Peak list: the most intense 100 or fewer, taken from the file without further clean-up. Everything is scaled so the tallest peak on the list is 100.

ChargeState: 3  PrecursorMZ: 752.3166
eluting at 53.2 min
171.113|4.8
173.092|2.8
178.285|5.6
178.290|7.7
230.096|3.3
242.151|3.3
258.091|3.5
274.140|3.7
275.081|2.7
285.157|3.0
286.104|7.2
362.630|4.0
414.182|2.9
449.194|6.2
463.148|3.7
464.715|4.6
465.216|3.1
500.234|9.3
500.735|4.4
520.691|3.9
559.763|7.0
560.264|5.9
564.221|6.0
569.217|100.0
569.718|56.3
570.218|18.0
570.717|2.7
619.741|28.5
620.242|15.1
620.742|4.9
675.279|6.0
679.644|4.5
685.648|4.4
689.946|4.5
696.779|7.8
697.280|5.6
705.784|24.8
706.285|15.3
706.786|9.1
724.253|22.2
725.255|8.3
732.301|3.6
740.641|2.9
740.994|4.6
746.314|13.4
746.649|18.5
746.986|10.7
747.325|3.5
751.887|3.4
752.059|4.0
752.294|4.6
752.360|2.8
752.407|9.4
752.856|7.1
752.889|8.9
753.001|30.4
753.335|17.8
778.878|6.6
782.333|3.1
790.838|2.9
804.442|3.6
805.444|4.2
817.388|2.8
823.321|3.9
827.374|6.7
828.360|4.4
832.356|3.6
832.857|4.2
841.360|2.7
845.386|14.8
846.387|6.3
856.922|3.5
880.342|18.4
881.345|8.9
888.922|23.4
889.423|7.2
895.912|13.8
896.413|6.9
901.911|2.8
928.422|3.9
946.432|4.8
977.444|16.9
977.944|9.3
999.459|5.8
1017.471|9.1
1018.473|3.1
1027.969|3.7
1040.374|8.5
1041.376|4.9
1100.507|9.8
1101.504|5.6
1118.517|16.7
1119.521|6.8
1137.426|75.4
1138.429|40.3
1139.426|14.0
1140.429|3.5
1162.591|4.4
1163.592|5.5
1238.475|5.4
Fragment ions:
* 171.113 = b2
* 173.092 = internal-TA
* 230.096 = internal-PC[Carbamidomethyl]-CO
* 258.091 = internal-PC[Carbamidomethyl]
* 274.140 = internal-TAT
* 275.081 = internal-NC[Carbamidomethyl]
* 285.157 = b3
* 362.630 = y5 2+
* 414.182 = internal-PC[Carbamidomethyl]GV
* 449.194 = y3
* 520.691 = y8 2+
* 564.221 = y4
* 569.217 = y9 2+
* 569.718 = y9 2+ 13C
* 570.218 = y9 2+ 13C2
* 570.717 = y9 2+ 13C3
* 619.741 = y10 2+
* 620.242 = y10 2+ 13C
* 620.742 = y10 2+ 13C2
* 675.279 = b6
* 696.779 = y12-H2O 2+
* 697.280 = y12-H2O 2+ 13C
* 705.784 = y12 2+
* 706.285 = y12 2+ 13C
* 706.786 = y12 2+ 13C2
* 724.253 = y5
* 725.255 = y5 13C
* 732.301 = b7
* 746.314 = parent-H2O 3+
* 746.649 = parent-H2O 3+ 13C
* 746.986 = parent-H2O 3+ 13C2
* 747.325 = parent-H2O 3+ 13C3
* 790.838 = y14 2+
* 817.388 = a8
* 823.321 = y6
* 827.374 = b8-H2O
* 828.360 = b8-NH3
* 832.356 = y15-H2O 2+
* 832.857 = y15-H2O 2+ 13C
* 841.360 = y15 2+
* 845.386 = b8
* 846.387 = b8 13C
* 880.342 = y7
* 881.345 = y7 13C
* 928.422 = b9-H2O
* 946.432 = b9
* 999.459 = b10-H2O
* 1017.471 = b10
* 1018.473 = b10 13C
* 1040.374 = y8
* 1041.376 = y8 13C
* 1100.507 = b11-H2O
* 1101.504 = b11-H2O 13C
* 1118.517 = b11
* 1119.521 = b11 13C
* 1137.426 = y9
* 1138.429 = y9 13C
* 1139.426 = y9 13C2
* 1140.429 = y9 13C3
* 1238.475 = y10
Candidate sequences: {"GLNC[Carbamidomethyl]ETGITATPC[Carbamidomethyl]GVC[Carbamidomethyl]DNC[Carbamidomethyl]R": "high"}
Formula: C86H143N29O34S4; Calculated mass: 2253.9235 Da; Precursor error: +2.0 ppm; Source protein: DNA polymerase III subunit tau (dnaX, P06710); Location: 61-80; Taxon: Escherichia coli

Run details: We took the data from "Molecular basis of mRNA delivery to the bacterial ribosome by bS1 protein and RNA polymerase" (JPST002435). The biological material was derived from Escherichia coli. Experimental condition: fraction: peptide SEC fraction 10. The peptides come from proteins digested with trypsin. Mass spectrometer Orbitrap Fusion Lumos, fragmentation HCD.